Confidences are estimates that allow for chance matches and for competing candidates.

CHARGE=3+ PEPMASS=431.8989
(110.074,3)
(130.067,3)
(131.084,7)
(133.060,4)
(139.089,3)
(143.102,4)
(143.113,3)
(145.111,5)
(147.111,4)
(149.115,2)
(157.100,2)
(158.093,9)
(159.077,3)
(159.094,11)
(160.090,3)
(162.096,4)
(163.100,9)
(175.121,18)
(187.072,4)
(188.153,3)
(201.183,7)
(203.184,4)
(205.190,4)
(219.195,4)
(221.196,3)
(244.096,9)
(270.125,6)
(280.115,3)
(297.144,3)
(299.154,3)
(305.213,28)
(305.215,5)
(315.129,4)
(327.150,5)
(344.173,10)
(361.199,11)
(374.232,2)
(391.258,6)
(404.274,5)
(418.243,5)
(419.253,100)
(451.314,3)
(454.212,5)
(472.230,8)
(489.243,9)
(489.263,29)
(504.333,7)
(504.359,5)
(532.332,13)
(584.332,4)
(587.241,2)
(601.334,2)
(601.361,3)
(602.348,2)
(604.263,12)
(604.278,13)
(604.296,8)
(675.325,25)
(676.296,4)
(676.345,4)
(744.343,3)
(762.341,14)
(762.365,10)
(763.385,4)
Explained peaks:
y1-NH3	158.093
internal SA	159.077
imm(W)	159.094
y1	175.121
internal AD	187.072
internal DQ	244.096
intact tag	305.213
internal ADQ	315.129
y2-NH3	344.173
y2	361.199
a1	391.258
b1	419.253
y3-NH3	472.230
y3	489.263
b2	532.332
b3-H2O	601.361
b3-NH3	602.348
y4	604.278
y5	675.325
y6-H2O	744.343
y6	762.365
Candidate peptides:
#1 (+304.21)-NLSADQWR | very high
Elemental formula: C49[13C]7H88N17[15N]O17
Precursor mass error: -2.4 ppm
Explained intensity: 61%
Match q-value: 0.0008
From protein: Nck-associated protein 1 (NCKAP1, A0ABI7Z1X5)
Position in protein: 224-231
Taxon: Felis catus
Observed mass: 1292.675 Da
Residues whose order the peaks leave open: none

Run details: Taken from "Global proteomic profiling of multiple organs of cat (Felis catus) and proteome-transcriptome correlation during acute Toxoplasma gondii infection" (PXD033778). The sample analysed here came from Felis catus. Sample conditions: time: 7 days post-infection. Protein digestion was performed with trypsin. Instrument used: TripleTOF 5600.